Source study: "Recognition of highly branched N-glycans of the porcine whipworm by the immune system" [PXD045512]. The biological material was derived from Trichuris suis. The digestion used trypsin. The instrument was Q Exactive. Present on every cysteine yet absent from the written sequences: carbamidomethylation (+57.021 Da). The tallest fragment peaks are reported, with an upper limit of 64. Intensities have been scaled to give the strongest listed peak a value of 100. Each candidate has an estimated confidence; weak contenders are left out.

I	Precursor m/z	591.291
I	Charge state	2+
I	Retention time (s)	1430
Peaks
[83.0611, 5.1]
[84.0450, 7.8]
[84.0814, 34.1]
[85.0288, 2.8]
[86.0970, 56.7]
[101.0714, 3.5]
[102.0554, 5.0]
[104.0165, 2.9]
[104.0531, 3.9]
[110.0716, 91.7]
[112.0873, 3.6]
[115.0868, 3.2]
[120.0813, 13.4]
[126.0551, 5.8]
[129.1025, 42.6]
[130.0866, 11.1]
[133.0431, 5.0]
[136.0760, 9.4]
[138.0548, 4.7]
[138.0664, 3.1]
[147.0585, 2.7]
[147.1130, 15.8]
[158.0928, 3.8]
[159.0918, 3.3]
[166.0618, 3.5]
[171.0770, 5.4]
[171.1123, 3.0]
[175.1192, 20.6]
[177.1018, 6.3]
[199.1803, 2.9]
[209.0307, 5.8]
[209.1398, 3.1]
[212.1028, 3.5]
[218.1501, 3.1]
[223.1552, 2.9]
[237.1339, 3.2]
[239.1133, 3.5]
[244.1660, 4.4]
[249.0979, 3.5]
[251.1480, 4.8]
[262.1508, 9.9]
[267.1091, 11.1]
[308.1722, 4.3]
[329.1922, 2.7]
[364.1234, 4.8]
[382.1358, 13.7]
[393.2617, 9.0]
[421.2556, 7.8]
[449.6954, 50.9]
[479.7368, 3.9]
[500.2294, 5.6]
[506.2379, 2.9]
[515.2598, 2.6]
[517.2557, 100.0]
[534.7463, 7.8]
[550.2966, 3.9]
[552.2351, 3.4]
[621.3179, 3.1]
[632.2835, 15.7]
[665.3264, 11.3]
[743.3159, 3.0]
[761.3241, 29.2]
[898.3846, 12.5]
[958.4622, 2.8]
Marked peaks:
Imm-E-H2O: 84.05
Imm-L/I: 86.10
Imm-E: 102.06
Imm-M: 104.05
Imm-H: 110.07
Imm-R-NH3: 112.09
y1-NH3: 158.09
b2: 171.11
y1: 175.12
internal-IH-CO: 223.16
internal-HE-CO: 239.11
internal-HE-H2O: 249.10
internal-IH: 251.15
internal-HE: 267.11
internal-GIH: 308.17
internal-HED-H2O: 364.12
internal-HED: 382.14
a4: 393.26
b4: 421.26
y7(2+): 449.70
y4-NH3: 500.23
y8(2+): 506.24
y4: 517.26
y9(2+): 534.75
b5: 550.30
y5: 632.28
b6: 665.33
y6-H2O: 743.32
y6: 761.32
y7: 898.38
Interpretation: LGIHEDPMNR (confident)
Mods: none; Intensity explained: 68%; Bonds covered: 7 of 9; Species: Trichuris suis; Measured neutral mass: 1180.567 Da; Residues the ladder does not order: P7-N9